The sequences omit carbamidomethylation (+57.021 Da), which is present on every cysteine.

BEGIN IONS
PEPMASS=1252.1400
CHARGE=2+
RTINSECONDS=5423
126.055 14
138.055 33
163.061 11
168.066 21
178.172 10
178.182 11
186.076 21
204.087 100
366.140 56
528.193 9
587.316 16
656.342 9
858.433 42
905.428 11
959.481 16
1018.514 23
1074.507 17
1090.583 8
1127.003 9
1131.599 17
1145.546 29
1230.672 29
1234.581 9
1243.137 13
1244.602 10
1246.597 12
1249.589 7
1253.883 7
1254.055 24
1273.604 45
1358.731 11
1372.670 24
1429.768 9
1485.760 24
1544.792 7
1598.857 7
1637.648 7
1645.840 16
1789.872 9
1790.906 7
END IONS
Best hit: IGQ[Deamidated]ESLEFILVQADTPSSPSIDR 80%
Observed mass: 2502.265 Da
Annotation: y5 (587.316), y8 (858.433), y9 (959.481), y10 (1074.507), y11 (1145.546), y12 (1273.604), y13 (1372.670), y14 (1485.760), y15 (1598.857), b8 (905.428), b9 (1018.514), b10 (1131.599), b11 (1230.672), b12 (1358.731), b13 (1429.768), b14 (1544.792), b15 (1645.840), y6-H2O (656.342), precursor-H2O++ (1243.137)

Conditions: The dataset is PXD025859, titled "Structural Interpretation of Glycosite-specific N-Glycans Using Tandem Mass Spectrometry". Sample details: organism: Mus musculus; material: brain; treatment: sialidase. Protein cleavage by trypsin. Spectra from Orbitrap Fusion Lumos, fragmentation method HCD.